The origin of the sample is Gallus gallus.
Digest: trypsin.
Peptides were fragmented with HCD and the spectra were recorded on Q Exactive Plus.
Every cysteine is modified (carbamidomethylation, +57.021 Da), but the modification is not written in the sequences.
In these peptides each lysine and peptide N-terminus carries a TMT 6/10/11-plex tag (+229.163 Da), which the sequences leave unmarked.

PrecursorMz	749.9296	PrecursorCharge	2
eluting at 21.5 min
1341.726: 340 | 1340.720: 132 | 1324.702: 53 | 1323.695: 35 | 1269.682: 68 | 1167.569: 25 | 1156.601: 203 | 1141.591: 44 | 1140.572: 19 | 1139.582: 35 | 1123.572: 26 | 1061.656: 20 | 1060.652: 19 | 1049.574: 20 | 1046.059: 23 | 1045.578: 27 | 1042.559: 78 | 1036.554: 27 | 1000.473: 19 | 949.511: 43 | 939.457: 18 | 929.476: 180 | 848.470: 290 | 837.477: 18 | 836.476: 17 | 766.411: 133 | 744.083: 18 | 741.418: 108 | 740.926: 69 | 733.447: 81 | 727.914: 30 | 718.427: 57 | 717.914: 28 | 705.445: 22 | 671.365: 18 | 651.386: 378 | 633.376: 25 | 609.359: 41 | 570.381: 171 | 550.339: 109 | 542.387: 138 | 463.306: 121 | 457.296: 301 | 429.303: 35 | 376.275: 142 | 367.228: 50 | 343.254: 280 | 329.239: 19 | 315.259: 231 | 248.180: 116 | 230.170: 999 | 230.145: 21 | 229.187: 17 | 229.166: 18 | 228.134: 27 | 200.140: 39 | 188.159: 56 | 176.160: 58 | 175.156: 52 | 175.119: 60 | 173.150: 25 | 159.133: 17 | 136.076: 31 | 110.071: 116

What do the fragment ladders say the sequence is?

Since the precursor at m/z 749.9296 has charge 2+, its neutral mass is 1497.845 Da.

y ladder from the C-terminus, baseline water + proton = 19.018:
y1 376.275: +357.257 = K(+229.16)
y2 463.306: +87.031 = S
y3 550.339: +87.033 = S
y4 651.386: +101.047 = T
y5 766.411: +115.025 = D
y6 929.476: +163.065 = Y
y7 1042.559: +113.083 = L/I
y8 1156.601: +114.042 = N
Beyond the last y ion, up to the whole peptide (MH+): 342.25 = L/I with the terminal +229.16

b ladder, starting at 1.007 for a proton, read from the N-terminus:
b1 343.254: +342.247 = L/I with the terminal +229.16
b2 457.296: +114.042 = N
b3 570.381: +113.085 = L/I
b4 733.447: +163.066 = Y
b5 848.470: +115.023 = D
b6 949.511: +101.041 = T
b7 1036.554: +87.043 = S
b8 1123.572: +87.018 = S
Step from the last b ion to MH+ less water: 357.27 = K(+229.16)

The assignment is INLYDTSSK, and calculation gives its mass as 1497.844 Da. The masses do not tell L from I, so that choice is not read from the ladders.

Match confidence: near certain
What each peak is:
y1 376.28
y2 463.31
y3 550.34
y4 651.39
y5 766.41
y6 929.48
y7 1042.56
y8 1156.60
b1 343.25
b2 457.30
b3 570.38
b4 733.45
b5 848.47
b6 949.51
b7 1036.55
b8 1123.57
y4-H2O 633.38
y8-NH3 1139.58
a1 315.26
a2 429.30
a3 542.39
a4 705.45
parent-H2O 2+ 740.93
parent-NH3 2+ 741.42
internal-NL-CO 200.14
internal-NL 228.13
immonium Y 136.08
cleaved tag 230.17